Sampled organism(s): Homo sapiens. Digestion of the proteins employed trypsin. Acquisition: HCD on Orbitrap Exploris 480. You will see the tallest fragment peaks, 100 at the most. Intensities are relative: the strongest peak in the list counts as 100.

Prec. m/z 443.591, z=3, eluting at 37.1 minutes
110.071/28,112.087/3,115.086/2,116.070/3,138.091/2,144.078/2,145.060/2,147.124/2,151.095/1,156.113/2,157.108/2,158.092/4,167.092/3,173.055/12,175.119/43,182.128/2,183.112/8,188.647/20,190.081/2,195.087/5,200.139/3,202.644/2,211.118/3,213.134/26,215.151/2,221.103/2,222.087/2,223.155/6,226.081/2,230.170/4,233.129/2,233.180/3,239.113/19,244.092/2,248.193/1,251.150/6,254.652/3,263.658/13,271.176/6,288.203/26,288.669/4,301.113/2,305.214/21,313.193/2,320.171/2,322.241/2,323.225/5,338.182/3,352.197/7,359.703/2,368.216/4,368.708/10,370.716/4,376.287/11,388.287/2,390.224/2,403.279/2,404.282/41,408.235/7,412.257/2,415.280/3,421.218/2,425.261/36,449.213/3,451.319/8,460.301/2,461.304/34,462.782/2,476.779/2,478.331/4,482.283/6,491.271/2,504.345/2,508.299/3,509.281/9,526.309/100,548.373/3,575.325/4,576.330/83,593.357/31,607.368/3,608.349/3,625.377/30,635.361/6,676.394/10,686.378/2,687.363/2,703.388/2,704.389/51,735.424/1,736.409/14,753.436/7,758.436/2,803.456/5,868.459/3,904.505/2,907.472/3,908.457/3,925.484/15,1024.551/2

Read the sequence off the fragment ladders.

A precursor at m/z 443.591 with charge 3+ means a neutral mass of 1327.751 Da.

y ladder, starting at 19.018 for water plus a proton, read from the C-terminus:
y1 175.119: +156.101 = R
y2 288.203: +113.084 = L/I
y3 425.261: +137.058 = H
y4 526.309: +101.048 = T
y5 625.377: +99.068 = V
y6 753.436: +128.059 = Q
y7 868.459: +115.023 = D
y8 925.484: +57.025 = G
Subtract the last y ion from the whole peptide (MH+): 403.27 = V with the terminal +304.21

The b series goes from the N-terminus, and its starting value is a proton (1.007):
b1 404.282: +403.275 = V with the terminal +304.21
b2 461.304: +57.022 = G
b3 576.330: +115.026 = D
b4 704.389: +128.059 = Q
b5 803.456: +99.067 = V
b6 904.505: +101.049 = T
From the end of the b ladder to the whole peptide (MH+, less water): 406.24 = a gap, not read here

Assigned peptide [TMTpro]-VGDQVTHIR, theoretical mass 1327.753 Da. These steps cannot tell L from I.

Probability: 99%
Fragment annotation: y(1) = 175.119; y(2) = 288.203; y(3) = 425.261; y(3)^2 = 213.134; y(4) = 526.309; y(4)^2 = 263.658; y(5) = 625.377; y(5)^2 = 313.193; y(6) = 753.436; y(7) = 868.459; y(8) = 925.484; b(1) = 404.282; b(2) = 461.304; b(3) = 576.330; b(4) = 704.389; b(5) = 803.456; b(6) = 904.505; y(1)-18 = 157.108; y(1)-17 = 158.092; y(2)-17 = 271.176; y(3)-17 = 408.235; y(4)-18 = 508.299; y(4)-17 = 509.281; y(4)-18^2 = 254.652; y(5)-18 = 607.368; y(5)-17 = 608.349; y(6)-18 = 735.424; y(6)-17 = 736.409; y(6)-18^2 = 368.216; y(6)-17^2 = 368.708; y(8)-18 = 907.472; y(8)-17 = 908.457; b(4)-18 = 686.378; b(4)-17 = 687.363; a(1) = 376.287; a(4) = 676.394; internal-GD-28 = 145.060; internal-GD = 173.055; internal-TH-28 = 211.118; internal-TH-18 = 221.103; internal-HI-28 = 223.155; internal-TH = 239.113; internal-DQ = 244.092; internal-HI = 251.150; internal-GDQ = 301.113; internal-VTH-18 = 320.171; internal-VTH = 338.182; internal-THI = 352.197; imm. H = 110.071; imm. R-17 = 112.087; tag ion = 305.214